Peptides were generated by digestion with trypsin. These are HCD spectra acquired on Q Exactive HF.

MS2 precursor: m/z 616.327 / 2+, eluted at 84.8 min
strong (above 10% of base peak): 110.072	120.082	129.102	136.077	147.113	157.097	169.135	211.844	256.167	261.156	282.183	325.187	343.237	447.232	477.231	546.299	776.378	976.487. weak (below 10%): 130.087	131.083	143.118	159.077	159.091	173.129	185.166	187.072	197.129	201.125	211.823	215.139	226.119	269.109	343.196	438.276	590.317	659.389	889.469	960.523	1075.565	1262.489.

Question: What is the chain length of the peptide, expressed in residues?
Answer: Its length is 11 residues.

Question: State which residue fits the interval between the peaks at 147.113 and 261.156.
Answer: The distance between the peaks is 114.043, which fits the residue mass of asparagine (N), 114.043.

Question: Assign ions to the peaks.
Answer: 129.102 a1 | 130.087 y1-NH3 | 147.113 y1 | 157.097 b1 | 159.077 GE-CO internal | 173.129 SL-CO internal | 187.072 GE internal | 201.125 SL internal | 256.167 b2 | 261.156 y2 | 325.187 b3-H2O | 343.196 b3 | 438.276 b4-H2O | 477.231 y4 | 590.317 y5 | 776.378 y7 | 889.469 y8 | 976.487 y9 | 1075.565 y10

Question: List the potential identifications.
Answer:
#1 [Carbamyl]-LVSLGEISENK (85%)